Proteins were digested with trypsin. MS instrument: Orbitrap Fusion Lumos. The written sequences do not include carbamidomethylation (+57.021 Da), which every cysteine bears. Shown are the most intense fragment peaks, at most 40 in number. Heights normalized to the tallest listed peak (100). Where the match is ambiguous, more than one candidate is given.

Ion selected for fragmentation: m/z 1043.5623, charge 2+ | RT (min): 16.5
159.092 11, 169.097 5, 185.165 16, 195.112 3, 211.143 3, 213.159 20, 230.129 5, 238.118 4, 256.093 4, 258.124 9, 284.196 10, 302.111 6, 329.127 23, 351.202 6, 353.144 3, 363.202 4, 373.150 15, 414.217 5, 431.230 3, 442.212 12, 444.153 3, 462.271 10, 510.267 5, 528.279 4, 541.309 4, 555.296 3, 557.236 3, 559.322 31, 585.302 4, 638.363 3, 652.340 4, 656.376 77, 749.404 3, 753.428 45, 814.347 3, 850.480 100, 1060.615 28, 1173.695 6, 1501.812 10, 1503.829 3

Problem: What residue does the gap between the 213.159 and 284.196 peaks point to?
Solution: The residue matching the gap of 71.037 is alanine (A), residue mass 71.037.

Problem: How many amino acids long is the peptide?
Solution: Residue count: 19.

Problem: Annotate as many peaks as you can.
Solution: W immonium (159.092); int(PA) (169.097); a2 (185.165); int(PP) (195.112); int(LP) (211.143); b2 (213.159); int(AW-CO) (230.129); int(AW) (258.124); b3 (284.196); int(WD) (302.111); int(PAC) (329.127); int(PPPA) (363.202); int(AWD) (373.150); int(PACL) (442.212); int(DPAC) (444.153); y4 (462.271); int(PPPAF) (510.267); y5 (559.322); b5 (585.302); y6 (656.376); y7 (753.428); y8 (850.480); y10 (1060.615); y11 (1173.695); y14 (1501.812)

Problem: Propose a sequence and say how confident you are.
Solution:
#1 LVAWDPACLPLPPPPPAFK | high

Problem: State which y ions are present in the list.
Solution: y4, y5, y6, y7, y8, y10, y11 and y14.